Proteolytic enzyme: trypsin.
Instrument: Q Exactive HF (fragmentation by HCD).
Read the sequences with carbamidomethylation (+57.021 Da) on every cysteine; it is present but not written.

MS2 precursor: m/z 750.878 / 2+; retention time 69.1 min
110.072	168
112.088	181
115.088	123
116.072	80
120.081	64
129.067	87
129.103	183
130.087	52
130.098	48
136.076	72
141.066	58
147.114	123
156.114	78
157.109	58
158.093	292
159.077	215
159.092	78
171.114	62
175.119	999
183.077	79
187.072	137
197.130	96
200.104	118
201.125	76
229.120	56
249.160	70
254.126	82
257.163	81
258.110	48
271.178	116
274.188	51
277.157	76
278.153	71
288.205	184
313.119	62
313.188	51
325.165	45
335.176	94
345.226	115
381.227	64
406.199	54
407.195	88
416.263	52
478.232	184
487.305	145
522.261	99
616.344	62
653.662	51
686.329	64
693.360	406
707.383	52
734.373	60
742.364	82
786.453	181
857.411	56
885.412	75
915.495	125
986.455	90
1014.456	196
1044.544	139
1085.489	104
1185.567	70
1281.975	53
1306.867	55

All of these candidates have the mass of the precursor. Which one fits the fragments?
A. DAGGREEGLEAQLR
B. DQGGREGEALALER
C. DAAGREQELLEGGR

Candidate A: DAGGREEGLEAQLR. Per candidate, the matched b and y ions number 13 for A, 2 for B and 4 for C.

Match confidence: 0.99
Explained peaks:
175.119: y1
288.205: y2
416.263: y3
487.305: y4
616.344: y5
786.453: y7
915.495: y8
1044.544: y9
693.360: y13++
187.072: b2
885.412: b9
1014.456: b10
1085.489: b11
157.109: y1-H2O
158.093: y1-NH3
271.178: y2-NH3
159.077: a2
857.411: a9
986.455: a10
742.364: parent-NH3++
129.067: int(AG)
171.114: int(GL)
200.104: int(AQ)
313.188: int(AQL)
112.088: R-NH3 immonium